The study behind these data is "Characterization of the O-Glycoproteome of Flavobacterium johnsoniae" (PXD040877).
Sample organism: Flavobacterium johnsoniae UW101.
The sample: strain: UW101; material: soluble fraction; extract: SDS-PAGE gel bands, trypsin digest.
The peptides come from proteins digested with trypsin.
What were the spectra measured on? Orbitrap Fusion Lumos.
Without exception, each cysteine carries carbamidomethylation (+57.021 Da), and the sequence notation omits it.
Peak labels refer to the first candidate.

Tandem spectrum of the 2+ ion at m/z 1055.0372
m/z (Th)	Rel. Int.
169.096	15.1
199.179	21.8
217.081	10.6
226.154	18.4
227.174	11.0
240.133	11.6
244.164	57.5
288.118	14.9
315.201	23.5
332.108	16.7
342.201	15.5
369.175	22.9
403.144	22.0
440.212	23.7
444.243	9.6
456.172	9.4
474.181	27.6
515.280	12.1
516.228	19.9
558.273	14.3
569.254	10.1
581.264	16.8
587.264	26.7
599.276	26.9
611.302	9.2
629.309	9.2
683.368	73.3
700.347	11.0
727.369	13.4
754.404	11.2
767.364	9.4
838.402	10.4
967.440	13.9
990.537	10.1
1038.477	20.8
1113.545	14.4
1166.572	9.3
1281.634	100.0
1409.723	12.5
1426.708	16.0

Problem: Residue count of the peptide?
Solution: A total of 23 residues.

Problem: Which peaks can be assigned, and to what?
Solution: 244.164 is y2+ +PK, 315.201 is y3+ +A, 444.243 is y4+ +E, 515.280 is y5+ +A, 683.368 is y7+ +PA, 754.404 is y8+ +A, 1113.545 is y13+, 1281.634 is y15+ +PA, 1409.723 is y16+ +K, 227.174 is b2+ +LI, 342.201 is b3+ +D, 558.273 is b5+ +TD, 629.309 is b6+ +A, 700.347 is b7+ +A, 1426.708 is b16+, 226.154 is y2-H2O+, 1166.572 is y14-H2O+, 611.302 is b6-H2O+, 199.179 is a2+, 169.096 is internal PA, 217.081 is internal DT, 240.133 is internal AAP, 288.118 is internal TDA, 332.108 is internal DTD, 369.175 is internal PAAE, 403.144 is internal DTDA, 440.212 is internal PAAEA

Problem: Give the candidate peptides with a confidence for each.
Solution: LIDTDAAKPAGSGSAAPAAEAPK
Match confidence: 99%

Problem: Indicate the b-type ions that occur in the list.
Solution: b2, b3, b5, b6, b7 and b16.